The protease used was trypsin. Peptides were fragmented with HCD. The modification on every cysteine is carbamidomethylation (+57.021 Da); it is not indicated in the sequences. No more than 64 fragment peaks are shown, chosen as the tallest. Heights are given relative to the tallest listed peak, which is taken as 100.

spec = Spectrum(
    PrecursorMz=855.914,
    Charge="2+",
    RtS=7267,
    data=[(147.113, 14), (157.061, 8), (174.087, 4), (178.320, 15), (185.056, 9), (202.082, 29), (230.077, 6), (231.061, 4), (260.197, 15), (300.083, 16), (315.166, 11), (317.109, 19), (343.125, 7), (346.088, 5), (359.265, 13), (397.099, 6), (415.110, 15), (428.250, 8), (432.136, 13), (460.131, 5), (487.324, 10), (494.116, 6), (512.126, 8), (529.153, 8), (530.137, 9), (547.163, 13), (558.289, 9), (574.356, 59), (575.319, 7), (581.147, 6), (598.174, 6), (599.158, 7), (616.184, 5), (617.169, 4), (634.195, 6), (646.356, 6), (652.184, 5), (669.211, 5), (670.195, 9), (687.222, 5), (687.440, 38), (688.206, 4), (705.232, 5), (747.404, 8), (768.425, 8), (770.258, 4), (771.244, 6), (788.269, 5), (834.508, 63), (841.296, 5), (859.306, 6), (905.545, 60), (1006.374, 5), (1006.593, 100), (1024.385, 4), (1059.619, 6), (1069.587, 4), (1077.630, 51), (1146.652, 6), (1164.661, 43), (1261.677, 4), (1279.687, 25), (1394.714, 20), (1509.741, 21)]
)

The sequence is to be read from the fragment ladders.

Converting the precursor at m/z 855.914 (2+) to neutral mass gives 1709.813 Da.

y ions read from the C-terminal end; the starting point is water plus a proton (19.018):
y1 147.113: +128.095 = K
y2 260.197: +113.084 = L/I
y3 359.265: +99.068 = V
y4 487.324: +128.059 = Q
y5 574.356: +87.032 = S
y6 687.440: +113.084 = L/I
y7 834.508: +147.068 = F
y8 905.545: +71.037 = A
y9 1006.593: +101.048 = T
y10 1077.630: +71.037 = A
y11 1164.661: +87.031 = S
y12 1279.687: +115.026 = D
y13 1394.714: +115.027 = D
y14 1509.741: +115.027 = D
Spacing between the final y ion and MH+: 201.08 = a gap that fits N + S (order open)

b ions in order from the N-terminus, measured from a proton (1.007):
b2 202.082: +201.075 = a gap that fits N + S (order open)
b3 317.109: +115.027 = D
b4 432.136: +115.027 = D
b5 547.163: +115.027 = D
b6 634.195: +87.032 = S
b7 705.232: +71.037 = A
b ion 1024.385: +319.153 = a gap that fits R + Y (order open)

Together the steps give (201.075 Da)DDDSATAFLSQVLK, with each open stretch written as its mass. Mass does not tell L from I, so L stands for either.

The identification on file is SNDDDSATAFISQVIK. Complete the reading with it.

201.075 = SN (calculated 201.075)
Whole peptide: calculated 1709.811 Da, measured 1709.813.

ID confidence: 99%
Annotation:
1006.593 → y9
834.508 → y7
905.545 → y8
574.356 → y5
1077.630 → y10
1164.661 → y11
687.440 → y6
202.082 → b2
1279.687 → y12
1509.741 → y14
1394.714 → y13
317.109 → b3
300.083 → b3-NH3
260.197 → y2
415.110 → b4-NH3
147.113 → y1
359.265 → y3
547.163 → b5
432.136 → b4
315.166 → internal SQV
487.324 → y4
185.056 → b2-NH3
530.137 → b5-NH3
428.250 → internal ISQV
529.153 → b5-H2O
859.306 → b9-H2O
1146.652 → y11-H2O
230.077 → internal ND
634.195 → b6
1059.619 → y10-H2O
1006.374 → b10-H2O
687.222 → b7-H2O
788.269 → b8-H2O
346.088 → internal DDD
460.131 → internal NDDD
616.184 → b6-H2O
705.232 → b7
1261.677 → y12-H2O
688.206 → b7-NH3
231.061 → internal DD
1024.385 → b10
617.169 → b6-NH3
174.087 → a2